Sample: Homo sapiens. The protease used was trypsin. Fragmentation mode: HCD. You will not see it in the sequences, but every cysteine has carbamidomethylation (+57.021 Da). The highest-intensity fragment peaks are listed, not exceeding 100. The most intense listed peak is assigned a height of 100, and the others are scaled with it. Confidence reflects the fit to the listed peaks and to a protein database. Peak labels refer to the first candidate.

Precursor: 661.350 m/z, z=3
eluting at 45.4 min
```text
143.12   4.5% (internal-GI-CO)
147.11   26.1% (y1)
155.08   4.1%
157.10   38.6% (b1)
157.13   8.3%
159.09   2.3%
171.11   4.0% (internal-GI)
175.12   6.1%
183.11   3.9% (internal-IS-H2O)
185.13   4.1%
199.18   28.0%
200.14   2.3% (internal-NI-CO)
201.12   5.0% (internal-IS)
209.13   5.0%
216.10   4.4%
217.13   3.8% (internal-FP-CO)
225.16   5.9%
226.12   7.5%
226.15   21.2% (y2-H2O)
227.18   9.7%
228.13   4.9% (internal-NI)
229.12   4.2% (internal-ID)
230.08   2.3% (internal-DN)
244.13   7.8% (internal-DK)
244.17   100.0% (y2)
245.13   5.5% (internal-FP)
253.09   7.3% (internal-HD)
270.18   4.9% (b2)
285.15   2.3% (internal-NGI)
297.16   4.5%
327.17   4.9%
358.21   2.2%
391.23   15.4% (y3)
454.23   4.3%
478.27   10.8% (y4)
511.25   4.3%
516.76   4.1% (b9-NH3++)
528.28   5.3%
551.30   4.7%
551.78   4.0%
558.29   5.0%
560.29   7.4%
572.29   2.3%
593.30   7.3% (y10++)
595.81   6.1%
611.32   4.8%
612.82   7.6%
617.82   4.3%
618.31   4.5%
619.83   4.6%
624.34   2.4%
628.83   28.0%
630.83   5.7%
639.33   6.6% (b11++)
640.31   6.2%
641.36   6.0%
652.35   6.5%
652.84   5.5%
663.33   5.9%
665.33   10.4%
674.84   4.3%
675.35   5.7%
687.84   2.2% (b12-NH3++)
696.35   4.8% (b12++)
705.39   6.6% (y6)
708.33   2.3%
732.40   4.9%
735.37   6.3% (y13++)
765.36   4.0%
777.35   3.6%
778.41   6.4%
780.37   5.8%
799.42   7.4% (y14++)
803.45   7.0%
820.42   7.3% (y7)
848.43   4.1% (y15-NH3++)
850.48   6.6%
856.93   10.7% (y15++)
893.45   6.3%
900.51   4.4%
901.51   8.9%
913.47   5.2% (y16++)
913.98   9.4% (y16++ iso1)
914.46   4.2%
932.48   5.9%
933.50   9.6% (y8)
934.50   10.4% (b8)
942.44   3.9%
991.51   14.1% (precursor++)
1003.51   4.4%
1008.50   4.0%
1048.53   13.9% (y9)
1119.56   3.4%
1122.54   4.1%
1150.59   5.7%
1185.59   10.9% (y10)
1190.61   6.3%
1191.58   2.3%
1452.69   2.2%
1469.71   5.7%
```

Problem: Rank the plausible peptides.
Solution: (carb)-IIDKNGIHDLDNISFPK (prob. 0.99)

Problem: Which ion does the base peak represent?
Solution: That peak, m/z 244.17, is y2: the last 2 residues (PK), charge 1+.

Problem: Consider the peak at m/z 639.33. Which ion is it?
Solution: m/z 639.33 is labelled b11++, which refers to the first 11 residues (IIDKNGIHDLD), charge 2+.

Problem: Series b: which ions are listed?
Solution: b1, b2, b8, b11 and b12.